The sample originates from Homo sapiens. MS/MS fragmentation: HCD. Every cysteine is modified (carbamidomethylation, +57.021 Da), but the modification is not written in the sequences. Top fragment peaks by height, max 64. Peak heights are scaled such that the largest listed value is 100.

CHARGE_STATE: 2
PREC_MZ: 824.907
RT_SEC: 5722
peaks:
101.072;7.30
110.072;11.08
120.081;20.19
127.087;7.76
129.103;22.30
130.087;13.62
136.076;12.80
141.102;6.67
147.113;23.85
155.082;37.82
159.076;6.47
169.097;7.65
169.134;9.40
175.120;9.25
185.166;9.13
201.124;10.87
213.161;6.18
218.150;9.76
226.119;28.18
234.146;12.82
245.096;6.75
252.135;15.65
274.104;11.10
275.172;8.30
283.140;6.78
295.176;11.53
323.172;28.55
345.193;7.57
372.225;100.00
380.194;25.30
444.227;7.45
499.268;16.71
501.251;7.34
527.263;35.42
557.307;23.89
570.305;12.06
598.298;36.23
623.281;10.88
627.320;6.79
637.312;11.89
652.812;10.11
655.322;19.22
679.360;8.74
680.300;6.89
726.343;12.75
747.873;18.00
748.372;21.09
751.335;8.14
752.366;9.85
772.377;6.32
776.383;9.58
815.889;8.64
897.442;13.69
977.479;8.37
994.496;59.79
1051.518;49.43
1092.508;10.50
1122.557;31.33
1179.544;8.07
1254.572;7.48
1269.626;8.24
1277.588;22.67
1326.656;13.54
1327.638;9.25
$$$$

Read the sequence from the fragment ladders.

Precursor m/z 824.907, charge 2+, neutral mass 1647.799 Da.

With water plus a proton (19.018) as the starting point, the y ladder from the C-terminus reads:
y1 147.113: +128.095 = K
y2 218.150: +71.037 = A
y3 275.172: +57.022 = G
y4 372.225: +97.053 = P
y6 557.307: +185.082 = possibly A + N, or G + Q (order not shown)
y? 897.442: +340.135 = an unassigned stretch
y? 994.496: +97.054 = P
y? 1051.518: +57.022 = G
y? 1122.557: +71.039 = A
y? 1269.626: +147.069 = F
y? 1326.656: +57.030 = G
From the final y ion to the whole peptide (MH+): 322.15 = an unassigned stretch

Stepping through the b ions from the N-terminus, beginning from a proton (1.007):
b2 155.082: +154.075 = possibly G + P (order not shown)
b3 252.135: +97.053 = P
b4 323.172: +71.037 = A
b5 380.194: +57.022 = G
b6 527.263: +147.069 = F
b7 598.298: +71.035 = A
b8 655.322: +57.024 = G
b? 977.479: +322.157 = an unassigned stretch
b? 1092.508: +115.029 = D
b? 1277.588: +185.080 = possibly A + N, or G + Q (order not shown)

Across the two ladders, b 977.479 to the complement of y 897.442: 225.11 = possibly P + Q (order not shown)

Sequence with mass gaps: [154.075]PAGFAGP[225.11]D[185.080]PGAK.

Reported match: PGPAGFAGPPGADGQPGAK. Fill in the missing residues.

PG weighs 154.074, for the gap of 154.075.
PGA weighs 225.111, for the gap of 225.11.
GQ weighs 185.080, for the gap of 185.080.
Total: 1647.801 Da calculated, 1647.799 Da from the precursor.

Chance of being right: 0.99
Peaks accounted for: {"101.072": "immonium Q", "120.081": "immonium F", "127.087": "a2", "129.103": "y1-H2O", "130.087": "y1-NH3", "141.102": "internal-PA-CO", "147.113": "y1", "155.082": "b2", "169.097": "internal-PA", "201.124": "y2-NH3", "218.150": "y2", "226.119": "internal-QP", "252.135": "b3", "275.172": "y3", "283.140": "internal-GQP", "295.176": "a4", "323.172": "b4", "372.225": "y4", "380.194": "b5", "444.227": "internal-PAGFA", "499.268": "a6", "527.263": "b6", "557.307": "y6", "570.305": "a7", "598.298": "b7", "637.312": "b8-H2O", "655.322": "b8", "726.343": "y8-NH3", "747.873": "y17^2+", "748.372": "y17^2+ isotope", "776.383": "y18^2+", "897.442": "y10", "977.479": "b12", "994.496": "y11", "1051.518": "y12", "1092.508": "b13", "1122.557": "y13", "1269.626": "y14", "1277.588": "b15", "1326.656": "y15"}